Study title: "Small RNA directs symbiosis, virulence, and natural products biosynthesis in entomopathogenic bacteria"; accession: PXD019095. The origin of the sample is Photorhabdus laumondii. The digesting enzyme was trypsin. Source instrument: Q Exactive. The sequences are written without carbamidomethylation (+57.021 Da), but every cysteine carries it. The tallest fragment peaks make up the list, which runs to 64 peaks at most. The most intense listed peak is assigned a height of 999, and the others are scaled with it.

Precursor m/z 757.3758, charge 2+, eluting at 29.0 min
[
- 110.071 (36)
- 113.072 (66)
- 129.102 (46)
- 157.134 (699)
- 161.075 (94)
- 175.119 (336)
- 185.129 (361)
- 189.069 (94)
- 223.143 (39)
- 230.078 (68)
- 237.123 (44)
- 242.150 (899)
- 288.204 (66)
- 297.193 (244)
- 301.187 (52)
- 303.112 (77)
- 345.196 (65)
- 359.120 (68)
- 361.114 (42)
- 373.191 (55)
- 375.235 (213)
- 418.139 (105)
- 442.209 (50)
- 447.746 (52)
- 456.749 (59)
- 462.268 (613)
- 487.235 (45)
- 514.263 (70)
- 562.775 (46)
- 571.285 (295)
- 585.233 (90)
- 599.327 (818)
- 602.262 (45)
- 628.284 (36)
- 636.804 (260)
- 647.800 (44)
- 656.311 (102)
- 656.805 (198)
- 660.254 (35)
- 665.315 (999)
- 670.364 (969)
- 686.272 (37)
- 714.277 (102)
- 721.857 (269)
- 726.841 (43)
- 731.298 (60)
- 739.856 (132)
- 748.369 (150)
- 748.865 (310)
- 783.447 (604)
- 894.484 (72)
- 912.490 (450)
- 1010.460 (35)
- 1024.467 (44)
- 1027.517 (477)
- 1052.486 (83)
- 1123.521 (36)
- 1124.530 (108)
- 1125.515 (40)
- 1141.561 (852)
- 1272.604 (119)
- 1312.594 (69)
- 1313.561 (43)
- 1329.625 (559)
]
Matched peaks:
110.07  imm. H
157.13  a2
161.08  internal GM-CO
175.12  y1
185.13  b2
189.07  internal GM
230.08  internal ND
242.15  b3
288.20  y2
303.11  internal GMN
345.20  a4
359.12  internal NDE
361.11  internal MND
373.19  b4
375.24  y3
418.14  internal GMND
447.75  y8-H2O++
456.75  y8++
462.27  y4
487.24  b5
514.26  y9++
562.78  y10-NH3++
571.29  y10++
585.23  b6-NH3
599.33  y5
602.26  b6
636.80  y11++
656.31  y12-H2O++
656.81  y12-NH3++
665.32  y12++
670.36  y6
714.28  b7-NH3
721.86  y13++
731.30  b7
748.37  precursor-H2O++
748.87  precursor-NH3++
783.45  y7
894.48  y8-H2O
912.49  y8
1027.52  y9
1052.49  b10
1124.53  y10-NH3
1125.52  y10-NH3 iso1
1141.56  y10
1272.60  y11
1312.59  y12-NH3
1329.63  y12
Rank 1: ALGMNDELAHSSIR (near certain, 99%)
Calculated mass: 1512.7355 Da
Explained intensity: 92%
Organism: Photorhabdus laumondii
Measured neutral mass: 1512.737 Da